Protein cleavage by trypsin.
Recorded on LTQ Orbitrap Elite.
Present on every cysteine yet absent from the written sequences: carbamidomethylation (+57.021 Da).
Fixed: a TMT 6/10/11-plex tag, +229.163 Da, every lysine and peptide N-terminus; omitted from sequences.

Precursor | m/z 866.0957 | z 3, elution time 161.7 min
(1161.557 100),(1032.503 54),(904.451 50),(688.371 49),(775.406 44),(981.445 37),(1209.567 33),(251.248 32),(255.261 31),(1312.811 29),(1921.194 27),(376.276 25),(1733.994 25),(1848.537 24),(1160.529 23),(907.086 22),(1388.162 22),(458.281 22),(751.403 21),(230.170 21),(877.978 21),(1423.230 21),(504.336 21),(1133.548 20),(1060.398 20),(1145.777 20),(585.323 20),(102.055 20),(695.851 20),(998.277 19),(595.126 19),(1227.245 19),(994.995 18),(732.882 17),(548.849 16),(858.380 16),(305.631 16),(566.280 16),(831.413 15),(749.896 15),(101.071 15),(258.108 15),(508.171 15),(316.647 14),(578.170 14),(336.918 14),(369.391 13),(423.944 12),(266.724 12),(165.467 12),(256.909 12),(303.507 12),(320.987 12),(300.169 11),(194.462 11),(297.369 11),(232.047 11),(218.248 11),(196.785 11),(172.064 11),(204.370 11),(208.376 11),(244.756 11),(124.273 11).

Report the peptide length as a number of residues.
Peptide length = 18 residues.

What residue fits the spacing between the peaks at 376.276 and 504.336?
A residue mass of 128.059, that of glutamine (Q), matches the observed gap of 128.060.

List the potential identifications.
IDTESEQELLDIDDCSQK, secure, 99%

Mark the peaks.
101.071 imm Q | 102.055 imm E | 230.170 cleaved tag | 376.276 y1 | 458.281 b2 | 504.336 y2 | 688.371 b4 | 751.403 y4 | 775.406 b5 | 904.451 b6 | 981.445 y6 | 1032.503 b7 | 1133.548 a8 | 1161.557 b8 | 1209.567 y8

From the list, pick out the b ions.
b2, b4, b5, b6, b7 and b8.